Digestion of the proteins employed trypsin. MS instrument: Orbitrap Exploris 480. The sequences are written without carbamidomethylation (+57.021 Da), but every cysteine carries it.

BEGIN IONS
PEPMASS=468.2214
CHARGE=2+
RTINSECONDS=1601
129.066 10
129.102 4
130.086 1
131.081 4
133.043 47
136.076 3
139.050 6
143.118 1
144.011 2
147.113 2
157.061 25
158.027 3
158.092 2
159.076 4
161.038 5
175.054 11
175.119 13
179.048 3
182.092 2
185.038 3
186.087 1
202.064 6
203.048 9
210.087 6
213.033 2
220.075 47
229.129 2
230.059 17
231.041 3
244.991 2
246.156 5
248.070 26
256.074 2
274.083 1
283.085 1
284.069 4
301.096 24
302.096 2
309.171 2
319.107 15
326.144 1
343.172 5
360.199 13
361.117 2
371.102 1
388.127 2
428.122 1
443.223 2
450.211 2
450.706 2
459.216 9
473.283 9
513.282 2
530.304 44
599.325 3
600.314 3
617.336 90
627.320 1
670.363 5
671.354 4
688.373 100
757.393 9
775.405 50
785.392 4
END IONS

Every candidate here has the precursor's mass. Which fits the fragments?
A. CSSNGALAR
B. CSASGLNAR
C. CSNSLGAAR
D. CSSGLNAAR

The answer is CSASGLNAR, option B. Tally of matched b and y ions: 5 for A, 11 for B, 5 for C and 5 for D.

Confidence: 0.99
Peak annotations: y7 at 688.373; y6 at 617.336; y8 at 775.405; a2 at 220.075; a1 at 133.043; y5 at 530.304; b2 at 248.070; b3-H2O at 301.096; b2-H2O at 230.059; b3 at 319.107; y1 at 175.119; y3 at 360.199; y4 at 473.283; y8-H2O at 757.393; parent-H2O++ at 459.216; y3-NH3 at 343.172; y2 at 246.156; y7-H2O at 670.363; int. SA-CO at 131.081; int. SA at 159.076; y6-NH3 at 600.314; y6-H2O at 599.325; y1-NH3 at 158.092; y2-NH3 at 229.129; b4-H2O at 388.127; y6++ at 309.171; y5-NH3 at 513.282; int. NA at 186.087